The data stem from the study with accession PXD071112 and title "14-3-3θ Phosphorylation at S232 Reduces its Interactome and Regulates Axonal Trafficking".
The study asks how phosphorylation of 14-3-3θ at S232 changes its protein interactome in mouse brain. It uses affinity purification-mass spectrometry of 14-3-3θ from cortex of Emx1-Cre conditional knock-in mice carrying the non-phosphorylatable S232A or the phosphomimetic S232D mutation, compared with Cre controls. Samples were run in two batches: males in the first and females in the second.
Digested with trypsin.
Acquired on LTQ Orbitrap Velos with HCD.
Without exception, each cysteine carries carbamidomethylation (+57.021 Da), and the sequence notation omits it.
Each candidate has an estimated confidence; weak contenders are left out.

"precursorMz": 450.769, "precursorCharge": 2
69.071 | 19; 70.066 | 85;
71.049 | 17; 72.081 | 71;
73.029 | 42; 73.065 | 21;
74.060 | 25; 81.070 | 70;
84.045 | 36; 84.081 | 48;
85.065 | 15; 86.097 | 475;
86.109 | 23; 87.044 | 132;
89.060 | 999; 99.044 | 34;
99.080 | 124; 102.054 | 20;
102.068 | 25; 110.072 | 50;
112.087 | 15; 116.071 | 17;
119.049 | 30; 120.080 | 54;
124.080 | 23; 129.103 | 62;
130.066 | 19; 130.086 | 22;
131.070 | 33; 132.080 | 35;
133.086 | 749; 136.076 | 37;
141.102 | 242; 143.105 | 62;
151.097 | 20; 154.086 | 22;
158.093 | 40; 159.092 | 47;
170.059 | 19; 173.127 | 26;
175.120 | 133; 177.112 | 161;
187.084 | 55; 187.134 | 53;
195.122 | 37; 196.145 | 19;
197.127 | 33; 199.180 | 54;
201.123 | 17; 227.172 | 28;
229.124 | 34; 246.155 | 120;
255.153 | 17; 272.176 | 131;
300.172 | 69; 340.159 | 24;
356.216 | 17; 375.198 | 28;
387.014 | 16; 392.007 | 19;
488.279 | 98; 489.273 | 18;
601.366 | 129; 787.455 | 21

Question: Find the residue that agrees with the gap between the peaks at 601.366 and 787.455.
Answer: That is a gap of 186.089, so it matches tryptophan (W) (residue mass 186.079).

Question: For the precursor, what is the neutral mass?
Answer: Neutral mass: 899.523 Da; formula: (m/z − 1.00728) × 2.

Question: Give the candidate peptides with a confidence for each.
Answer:
1. LWIIEAR (confidence 99%)

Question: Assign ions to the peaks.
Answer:
175.120,y1+
246.155,y2+
375.198,y3+
488.279,y4+
601.366,y5+
787.455,y6+
300.172,b2+
158.093,y1-NH3+
272.176,a2+
356.216,internal IIE
84.045,E-H2O immonium
86.097,L/I immonium
102.054,E immonium
112.087,R-NH3 immonium
159.092,W immonium

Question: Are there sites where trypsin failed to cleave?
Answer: No missed cleavages.